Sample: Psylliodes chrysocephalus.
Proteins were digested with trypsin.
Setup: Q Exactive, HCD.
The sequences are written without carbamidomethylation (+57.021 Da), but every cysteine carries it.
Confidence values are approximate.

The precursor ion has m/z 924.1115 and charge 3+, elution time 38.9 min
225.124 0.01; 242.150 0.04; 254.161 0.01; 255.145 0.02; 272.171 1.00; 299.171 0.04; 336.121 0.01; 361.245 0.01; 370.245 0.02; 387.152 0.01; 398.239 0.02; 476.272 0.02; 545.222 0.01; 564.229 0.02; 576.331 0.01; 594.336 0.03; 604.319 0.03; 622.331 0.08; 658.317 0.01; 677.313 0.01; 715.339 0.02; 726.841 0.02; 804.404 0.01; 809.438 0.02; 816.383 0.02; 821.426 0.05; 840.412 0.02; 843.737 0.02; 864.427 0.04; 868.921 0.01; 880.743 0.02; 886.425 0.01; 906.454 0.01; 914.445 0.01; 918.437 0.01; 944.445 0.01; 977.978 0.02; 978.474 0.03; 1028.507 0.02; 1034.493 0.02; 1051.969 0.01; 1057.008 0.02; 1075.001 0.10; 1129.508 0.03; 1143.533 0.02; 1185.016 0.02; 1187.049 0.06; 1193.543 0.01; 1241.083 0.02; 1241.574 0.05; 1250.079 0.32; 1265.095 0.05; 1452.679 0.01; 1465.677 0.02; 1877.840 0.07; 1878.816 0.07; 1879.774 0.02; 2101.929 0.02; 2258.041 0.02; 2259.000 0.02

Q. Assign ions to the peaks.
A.
272.171 y2
658.317 y6
715.339 y7
816.383 y8
944.445 y9
868.921 y15 2+
1075.001 y19 2+
1143.533 y20 2+
1187.049 y21 2+
1265.095 y23 2+
242.150 b2
299.171 b3
398.239 b4
622.331 b6
1034.493 b10
1452.679 b13
726.841 b13 2+
840.412 b15 2+
977.978 b17 2+
1028.507 b18 2+
1057.008 b19 2+
1250.079 b23 2+
254.161 y2-H2O
255.145 y2-NH3
225.124 b2-NH3
604.319 b6-H2O
1241.083 b23-H2O 2+
1241.574 b23-NH3 2+
370.245 a4
594.336 a6
918.437 precursor-NH3 3+
387.152 int. PSSD
978.474 b17 2+ isotope

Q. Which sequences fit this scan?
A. IQGVSHPEADRFDINFQTGPSSDPR (99%)

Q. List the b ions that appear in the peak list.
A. b2, b3, b4, b6, b10, b13, b15, b17, b18, b19 and b23.